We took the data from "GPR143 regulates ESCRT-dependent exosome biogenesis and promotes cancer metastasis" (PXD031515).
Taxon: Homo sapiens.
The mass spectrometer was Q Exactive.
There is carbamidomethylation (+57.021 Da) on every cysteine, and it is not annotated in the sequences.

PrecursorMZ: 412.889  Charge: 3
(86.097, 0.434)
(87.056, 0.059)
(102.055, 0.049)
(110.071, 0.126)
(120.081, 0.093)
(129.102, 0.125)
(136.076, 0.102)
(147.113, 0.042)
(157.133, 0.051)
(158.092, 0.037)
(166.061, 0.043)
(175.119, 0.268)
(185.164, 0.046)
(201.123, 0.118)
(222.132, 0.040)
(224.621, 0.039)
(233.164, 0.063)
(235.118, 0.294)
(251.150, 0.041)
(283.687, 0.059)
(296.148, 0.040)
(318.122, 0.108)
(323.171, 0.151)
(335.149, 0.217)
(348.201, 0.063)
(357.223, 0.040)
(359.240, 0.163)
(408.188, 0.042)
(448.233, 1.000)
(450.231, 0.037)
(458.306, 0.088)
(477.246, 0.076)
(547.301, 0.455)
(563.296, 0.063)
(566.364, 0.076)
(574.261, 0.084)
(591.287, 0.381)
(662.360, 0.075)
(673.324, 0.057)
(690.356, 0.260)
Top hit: PHLENVVLCR (90%)
Modified residues: only the fixed ones
Molecular formula: C53H89N17O15S
Calculated mass: 1235.6445 Da
Bonds covered: 8 of 9
Neutral mass: 1235.645 Da
Peak labels: 86.097 [imm L/I] | 87.056 [imm N] | 102.055 [imm E] | 110.071 [imm H] | 158.092 [y1-NH3] | 175.119 [y1] | 224.621 [y3^2] | 235.118 [b2] | 251.150 [internal-HL] | 296.148 [b5^2] | 318.122 [y2-NH3] | 335.149 [y2] | 348.201 [b3] | 448.233 [y3] | 477.246 [b4] | 547.301 [y4] | 563.296 [a5] | 574.261 [b5-NH3] | 591.287 [b5] | 662.360 [a6] | 673.324 [b6-NH3] | 690.356 [b6]